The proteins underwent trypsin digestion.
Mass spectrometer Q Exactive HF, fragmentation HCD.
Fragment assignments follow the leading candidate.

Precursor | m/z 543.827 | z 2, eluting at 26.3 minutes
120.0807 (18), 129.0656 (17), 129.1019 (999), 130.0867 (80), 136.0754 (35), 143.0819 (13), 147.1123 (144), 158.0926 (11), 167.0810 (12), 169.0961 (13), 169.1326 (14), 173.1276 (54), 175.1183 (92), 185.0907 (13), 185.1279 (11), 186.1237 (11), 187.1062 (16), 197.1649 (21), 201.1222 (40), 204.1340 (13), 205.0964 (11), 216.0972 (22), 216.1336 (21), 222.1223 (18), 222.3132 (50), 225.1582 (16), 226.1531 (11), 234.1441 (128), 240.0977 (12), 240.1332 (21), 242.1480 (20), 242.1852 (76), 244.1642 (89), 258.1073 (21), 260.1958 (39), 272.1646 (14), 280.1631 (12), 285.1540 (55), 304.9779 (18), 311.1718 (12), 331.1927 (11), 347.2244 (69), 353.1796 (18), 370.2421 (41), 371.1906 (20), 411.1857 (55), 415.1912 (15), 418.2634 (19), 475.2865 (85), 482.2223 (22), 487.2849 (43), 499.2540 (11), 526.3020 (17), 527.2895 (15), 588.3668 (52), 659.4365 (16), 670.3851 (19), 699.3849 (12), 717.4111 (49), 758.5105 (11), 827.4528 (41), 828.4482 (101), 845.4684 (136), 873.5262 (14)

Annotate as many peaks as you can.
| m/z | ion |
|---|---|
| 147.11 | y1 +K |
| 234.14 | y2 +S |
| 347.22 | y3 +L |
| 418.26 | y4 +A |
| 475.29 | y5 +G |
| 588.37 | y6 +I |
| 717.41 | y7 +E |
| 845.47 | y8 +Q |
| 487.28 | y9++ +K |
| 242.19 | b2 +LK |
| 370.24 | b3 +Q |
| 129.10 | y1-H2O |
| 130.09 | y1-NH3 |
| 216.13 | y2-H2O |
| 827.45 | y8-H2O |
| 828.45 | y8-NH3 |
| 225.16 | b2-NH3 |
| 242.15 | int. IGA |
| 353.18 | int. QEI-H2O |
| 371.19 | int. QEI |

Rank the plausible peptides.
LKQEIGALSK - high, 99%